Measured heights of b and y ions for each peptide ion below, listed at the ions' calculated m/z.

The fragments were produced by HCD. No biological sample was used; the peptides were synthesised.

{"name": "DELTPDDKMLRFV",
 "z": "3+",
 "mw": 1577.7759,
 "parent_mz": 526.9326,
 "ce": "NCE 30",
 "peakList": [[118.0863,174,"y(1)"],[245.0768,4069,"b(2)"],[265.1547,100,"y(2)"],[333.1938,54,"y(5)++"],[358.1609,553,"b(3)"],[397.2413,221,"y(6)++"],[421.2558,262,"y(3)"],[454.7548,1018,"y(7)++"],[459.2086,345,"b(4)"],[512.2682,459,"y(8)++"],[534.3398,608,"y(4)"],[560.7946,9999,"y(9)++"],[611.3184,5810,"y(10)++"],[665.3803,823,"y(5)"],[667.8605,3842,"y(11)++"],[732.3818,116,"y(12)++"],[793.4753,313,"y(6)"],[908.5023,346,"y(7)"],[1023.5292,241,"y(8)"],[1120.5819,741,"y(9)"]]}

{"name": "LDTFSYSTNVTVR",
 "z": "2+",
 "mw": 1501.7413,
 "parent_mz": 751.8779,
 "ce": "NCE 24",
 "peakList": [[175.1190,596,"y(1)"],[229.1183,1379,"b(2)"],[274.1874,260,"y(2)"],[330.1660,2323,"b(3)"],[375.2350,1695,"y(3)"],[470.2484,109,"y(8)++"],[474.3035,356,"y(4)"],[477.2344,705,"b(4)"],[513.7643,70,"y(9)++"],[564.2664,1462,"b(5)"],[587.2986,1058,"y(10)++"],[588.3464,826,"y(5)"],[637.8224,1730,"y(11)++"],[689.3940,2042,"y(6)"],[695.3359,156,"y(12)++"],[727.3297,1155,"b(6)"],[776.4261,9999,"y(7)"],[814.3618,216,"b(7)"],[939.4894,8129,"y(8)"],[1026.5215,8149,"y(9)"],[1029.4524,161,"b(9)"],[1128.5208,337,"b(10)"],[1173.5898,1825,"y(10)"],[1274.6376,978,"y(11)"],[1389.6644,411,"y(12)"]]}

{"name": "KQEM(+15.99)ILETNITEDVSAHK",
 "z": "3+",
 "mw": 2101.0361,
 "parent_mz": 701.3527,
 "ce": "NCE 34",
 "peakList": [[147.1128,2529,"y(1)"],[257.1608,548,"b(2)"],[284.1717,4013,"y(2)"],[355.2088,1048,"y(3)"],[380.2071,954,"b(6)++"],[386.2034,678,"b(3)"],[442.2408,2805,"y(4)"],[443.7169,594,"y(8)++"],[495.2522,668,"b(8)++"],[533.2388,1876,"b(4)"],[541.3093,2763,"y(5)"],[552.2737,612,"b(9)++"],[646.3229,4907,"b(5)"],[656.3362,3911,"y(6)"],[759.4069,3037,"b(6)"],[785.3788,4216,"y(7)"],[886.4265,9999,"y(8)"],[888.4495,2571,"b(7)"],[989.4972,1255,"b(8)"],[999.5106,1194,"y(9)"],[1103.5402,3298,"b(9)"],[1113.5535,1057,"y(10)"],[1214.6012,818,"y(11)"]]}

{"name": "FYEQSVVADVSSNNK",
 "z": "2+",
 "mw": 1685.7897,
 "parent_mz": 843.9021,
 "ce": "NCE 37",
 "peakList": [[147.1128,787,"y(1)"],[261.1557,3088,"y(2)"],[311.1390,8876,"b(2)"],[375.1987,3300,"y(3)"],[440.1816,3891,"b(3)"],[462.2307,5605,"y(4)"],[549.2627,9999,"y(5)"],[568.2402,757,"b(4)"],[648.3311,6899,"y(6)"],[655.2722,1062,"b(5)"],[754.3406,195,"b(6)"],[763.3581,4836,"y(7)"],[834.3952,9818,"y(8)"],[933.4636,9394,"y(9)"],[1032.5320,2685,"y(10)"],[1119.5641,3889,"y(11)"],[1247.6227,731,"y(12)"],[1376.6652,780,"y(13)"]]}

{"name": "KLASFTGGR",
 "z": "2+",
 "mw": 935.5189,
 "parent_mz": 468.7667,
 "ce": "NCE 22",
 "peakList": [[175.1190,107,"y(1)"],[232.1404,61,"y(2)"],[242.1863,2082,"b(2)"],[289.1619,323,"y(3)"],[313.2234,783,"b(3)"],[390.2096,803,"y(4)"],[400.2554,252,"b(4)"],[404.7192,298,"y(8)++"],[537.2780,1069,"y(5)"],[547.3239,308,"b(5)"],[624.3100,2624,"y(6)"],[648.3715,140,"b(6)"],[695.3471,9999,"y(7)"],[762.4145,88,"b(8)"],[808.4312,7338,"y(8)"]]}

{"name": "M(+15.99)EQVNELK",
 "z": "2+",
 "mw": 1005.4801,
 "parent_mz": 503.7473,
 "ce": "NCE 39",
 "peakList": [[147.1128,9999,"y(1)"],[260.1969,6825,"y(2)"],[277.0853,1861,"b(2)"],[389.2395,1487,"y(3)"],[405.1439,2284,"b(3)"],[503.2824,8017,"y(4)"],[602.3508,3852,"y(5)"],[730.4094,1697,"y(6)"],[859.4520,971,"y(7)"]]}

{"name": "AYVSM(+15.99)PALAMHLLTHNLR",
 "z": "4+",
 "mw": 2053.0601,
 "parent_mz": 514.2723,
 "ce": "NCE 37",
 "peakList": [[175.1190,6235,"y(1)"],[235.1077,8476,"b(2)"],[288.2030,5400,"y(2)"],[502.2934,4765,"y(8)++"],[567.8137,3444,"y(9)++"],[603.3322,4272,"y(10)++"],[640.3525,4035,"y(5)"],[659.8743,5600,"y(11)++"],[743.9192,7026,"y(13)++"],[753.4366,9999,"y(6)"],[866.5207,7587,"y(7)"],[1003.5796,4802,"y(8)"],[1134.6201,2685,"y(9)"],[1205.6572,3410,"y(10)"]]}

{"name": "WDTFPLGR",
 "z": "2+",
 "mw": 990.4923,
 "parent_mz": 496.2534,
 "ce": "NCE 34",
 "peakList": [[175.1190,897,"y(1)"],[221.6423,782,"y(4)++"],[232.1404,625,"y(2)"],[295.1765,139,"y(5)++"],[302.1135,1776,"b(2)"],[345.2245,581,"y(3)"],[403.1612,812,"b(3)"],[442.2773,9999,"y(4)"],[589.3456,3733,"y(5)"],[690.3933,8295,"y(6)"],[805.4203,6118,"y(7)"]]}

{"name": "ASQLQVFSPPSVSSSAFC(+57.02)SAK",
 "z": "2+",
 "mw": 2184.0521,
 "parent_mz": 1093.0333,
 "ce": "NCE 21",
 "peakList": [[147.1128,179,"y(1)"],[287.1350,1071,"b(3)"],[305.1819,497,"y(3)"],[400.2191,851,"b(4)"],[465.2126,585,"y(4)"],[528.2776,1725,"b(5)"],[612.2810,292,"y(5)"],[627.3461,3752,"b(6)"],[662.8137,207,"y(13)++"],[683.3181,342,"y(6)"],[770.3502,169,"y(7)"],[774.4145,2802,"b(7)"],[857.3822,365,"y(8)"],[861.4465,5888,"b(8)"],[893.4274,397,"y(17)++"],[944.4142,1416,"y(9)"],[949.9695,222,"y(18)++"],[958.4993,609,"b(9)"],[1043.4827,633,"y(10)"],[1130.5146,220,"y(11)"],[1324.6201,9999,"y(13)"],[1328.6844,172,"b(13)"],[1411.6522,3889,"y(14)"],[1558.7206,3320,"y(15)"],[1657.7891,1148,"y(16)"],[1898.9316,168,"y(18)"]]}